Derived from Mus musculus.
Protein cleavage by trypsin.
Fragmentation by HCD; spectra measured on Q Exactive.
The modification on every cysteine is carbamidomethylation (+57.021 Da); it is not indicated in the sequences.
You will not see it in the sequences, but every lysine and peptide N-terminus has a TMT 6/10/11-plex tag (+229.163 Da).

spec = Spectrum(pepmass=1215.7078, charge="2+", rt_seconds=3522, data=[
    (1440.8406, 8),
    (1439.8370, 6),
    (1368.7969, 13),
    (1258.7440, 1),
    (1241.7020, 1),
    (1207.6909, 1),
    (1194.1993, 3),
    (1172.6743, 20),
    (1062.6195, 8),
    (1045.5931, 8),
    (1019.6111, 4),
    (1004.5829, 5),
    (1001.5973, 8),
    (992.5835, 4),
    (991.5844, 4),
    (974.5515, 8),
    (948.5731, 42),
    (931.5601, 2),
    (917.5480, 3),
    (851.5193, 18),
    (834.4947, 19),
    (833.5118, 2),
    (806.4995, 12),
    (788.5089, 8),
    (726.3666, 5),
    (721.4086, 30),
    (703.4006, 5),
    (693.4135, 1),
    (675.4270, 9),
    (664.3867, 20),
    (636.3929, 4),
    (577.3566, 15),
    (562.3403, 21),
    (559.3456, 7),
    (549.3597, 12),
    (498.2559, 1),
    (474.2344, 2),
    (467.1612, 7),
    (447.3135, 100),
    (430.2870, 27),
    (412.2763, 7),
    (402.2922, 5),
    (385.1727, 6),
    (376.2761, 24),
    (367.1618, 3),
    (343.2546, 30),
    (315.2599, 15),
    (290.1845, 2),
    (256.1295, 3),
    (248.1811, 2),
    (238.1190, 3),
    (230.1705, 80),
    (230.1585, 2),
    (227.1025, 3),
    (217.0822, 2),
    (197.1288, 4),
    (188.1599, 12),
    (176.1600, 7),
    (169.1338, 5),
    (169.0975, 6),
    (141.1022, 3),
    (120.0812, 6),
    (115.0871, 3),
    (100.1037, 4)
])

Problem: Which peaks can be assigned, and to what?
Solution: [(376.2761, "y1 +K"), (447.3135, "y2 +A"), (562.3403, "y3 +D"), (675.4270, "y4 +L"), (788.5089, "y5 +L"), (917.5480, "y6 +E"), (1004.5829, "y7 +S"), (1172.6743, "y9 +PA"), (1368.7969, "y11 +PV"), (1439.8370, "y12 +A"), (343.2546, "b1 +L"), (430.2870, "b2 +S"), (577.3566, "b3 +F"), (664.3867, "b4 +S"), (721.4086, "b5 +G"), (834.4947, "b6 +L"), (991.5844, "b7 +R[Deamidated]"), (1062.6195, "b8 +A"), (1258.7440, "b10 +PV"), (412.2763, "b2-H2O"), (559.3456, "b3-H2O"), (703.4006, "b5-H2O"), (974.5515, "b7-NH3"), (1045.5931, "b8-NH3"), (1241.7020, "b10-NH3"), (315.2599, "a1"), (402.2922, "a2"), (549.3597, "a3"), (636.3929, "a4"), (693.4135, "a5"), (806.4995, "a6"), (141.1022, "int. AP-CO"), (169.0975, "int. AP"), (169.1338, "int. PV-CO"), (197.1288, "int. PV"), (217.0822, "int. SE"), (238.1190, "int. PAS-H2O"), (256.1295, "int. PAS"), (385.1727, "int. PASE"), (498.2559, "int. PASEL"), (120.0812, "imm. F"), (230.1705, "intact tag"), (992.5835, "b7 M+1"), (1440.8406, "y12 M+1")]

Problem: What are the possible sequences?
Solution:
  LSFSGLR[Deamidated]APVPASELLDAK (90%)

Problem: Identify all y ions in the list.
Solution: y1, y2, y3, y4, y5, y6, y7, y9, y11 and y12.